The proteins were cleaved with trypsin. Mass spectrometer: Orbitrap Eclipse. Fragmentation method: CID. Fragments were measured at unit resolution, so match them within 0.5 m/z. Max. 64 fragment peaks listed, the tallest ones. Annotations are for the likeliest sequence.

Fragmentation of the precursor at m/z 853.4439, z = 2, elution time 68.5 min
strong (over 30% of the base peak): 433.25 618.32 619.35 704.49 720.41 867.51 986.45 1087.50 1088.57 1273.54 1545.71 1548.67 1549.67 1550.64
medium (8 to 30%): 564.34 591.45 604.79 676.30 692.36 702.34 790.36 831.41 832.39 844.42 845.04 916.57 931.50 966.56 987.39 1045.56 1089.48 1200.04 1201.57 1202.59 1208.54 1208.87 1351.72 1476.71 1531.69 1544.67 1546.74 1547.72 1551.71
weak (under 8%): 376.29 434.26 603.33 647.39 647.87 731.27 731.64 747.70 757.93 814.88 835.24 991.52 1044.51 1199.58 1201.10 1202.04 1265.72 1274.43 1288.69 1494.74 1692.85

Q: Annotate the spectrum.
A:
mz,ion
618.32,y6
790.36,y8 +GD
986.45,y10 +PV
1087.50,y11 +T
1273.54,y12 +W
433.25,b1 +[TMTpro]-Q
720.41,b3 +WT
916.57,b5 +PV
1088.57,b7 +GD
1201.57,b8 +L
1288.69,b9 +S
1531.69,b12 +GGE
702.34,b3-H2O
591.45,a2
692.36,a3
844.42,p-H2O^2
434.26,b1 M+1
987.39,y10 M+1
1089.48,b7 M+1
1274.43,y12 M+1

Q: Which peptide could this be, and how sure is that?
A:
1. [TMTpro]-QWTPVGDLSGGER - 99%

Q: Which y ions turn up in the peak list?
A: y6, y8, y10, y11 and y12.

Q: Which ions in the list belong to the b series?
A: b1, b3, b5, b7, b8, b9 and b12.

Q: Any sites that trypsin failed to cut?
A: It has none.